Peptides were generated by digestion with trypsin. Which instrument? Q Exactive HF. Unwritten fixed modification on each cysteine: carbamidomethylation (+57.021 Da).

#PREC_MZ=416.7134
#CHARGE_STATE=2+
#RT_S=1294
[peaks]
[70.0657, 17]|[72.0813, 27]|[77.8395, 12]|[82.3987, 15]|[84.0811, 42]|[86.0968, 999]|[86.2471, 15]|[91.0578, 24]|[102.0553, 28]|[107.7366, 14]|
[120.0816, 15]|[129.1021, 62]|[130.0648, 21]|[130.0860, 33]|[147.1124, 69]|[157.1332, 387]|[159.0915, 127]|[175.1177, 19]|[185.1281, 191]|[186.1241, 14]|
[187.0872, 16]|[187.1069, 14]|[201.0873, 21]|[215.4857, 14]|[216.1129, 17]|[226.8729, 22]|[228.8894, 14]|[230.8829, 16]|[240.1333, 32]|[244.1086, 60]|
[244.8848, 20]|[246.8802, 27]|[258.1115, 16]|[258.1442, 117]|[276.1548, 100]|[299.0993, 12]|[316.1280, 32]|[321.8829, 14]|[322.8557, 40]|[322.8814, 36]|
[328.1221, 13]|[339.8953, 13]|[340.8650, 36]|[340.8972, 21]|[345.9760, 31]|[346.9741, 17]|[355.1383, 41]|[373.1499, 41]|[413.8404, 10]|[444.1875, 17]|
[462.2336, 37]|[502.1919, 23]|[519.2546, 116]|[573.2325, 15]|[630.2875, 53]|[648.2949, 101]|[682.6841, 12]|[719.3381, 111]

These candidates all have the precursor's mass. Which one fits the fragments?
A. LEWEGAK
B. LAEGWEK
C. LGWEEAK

LAEGWEK, candidate B. b and y ions matched to peaks: 2 for A, 7 for B and 2 for C.

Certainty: almost certain
Explained peaks: imm(K-NH3) (84.0811), imm(L/I) (86.0968), imm(E) (102.0553), y1-H2O+ (129.1021), y1-NH3+ (130.0860), y1+ (147.1124), a2+ (157.1332), imm(W) (159.0915), b2+ (185.1281), int AE (201.0873), int GW-CO (216.1129), int GW (244.1086), y2-H2O+ (258.1442), y2+ (276.1548), int WE (316.1280), int EGW-H2O (355.1383), int EGW (373.1499), int AEGW (444.1875), y3+ (462.2336), int EGWE (502.1919), y4+ (519.2546), y5-H2O+ (630.2875), y5+ (648.2949), y6+ (719.3381)